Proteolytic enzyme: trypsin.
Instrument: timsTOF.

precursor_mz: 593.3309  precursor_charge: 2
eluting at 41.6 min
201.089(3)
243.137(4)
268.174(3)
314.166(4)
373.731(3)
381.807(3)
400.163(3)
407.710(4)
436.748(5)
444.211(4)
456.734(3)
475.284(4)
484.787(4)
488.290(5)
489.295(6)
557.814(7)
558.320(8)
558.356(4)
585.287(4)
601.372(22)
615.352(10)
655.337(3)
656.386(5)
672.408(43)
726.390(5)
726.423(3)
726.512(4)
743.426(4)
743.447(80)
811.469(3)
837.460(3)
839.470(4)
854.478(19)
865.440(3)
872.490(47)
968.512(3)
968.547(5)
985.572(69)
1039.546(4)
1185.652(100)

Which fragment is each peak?
201.089 [b(2)]; 314.166 [b(3)]; 436.748 [y(8)^2]; 488.290 [y(4)]; 557.814 [y(10)^2]; 558.320 [y(10)^2 13C]; 585.287 [b(6)]; 601.372 [y(5)]; 672.408 [y(6)]; 726.423 [y(7)-NH3]; 743.447 [y(7)]; 854.478 [b(8)]; 872.490 [y(8)]; 968.512 [b(9)]; 968.547 [y(9)-NH3]; 985.572 [y(9)]; 1039.546 [b(10)]; 1185.652 [precursor]

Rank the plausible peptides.
1) AELEAALRNAK | 99%

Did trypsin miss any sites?
Uncut after R8; total 1.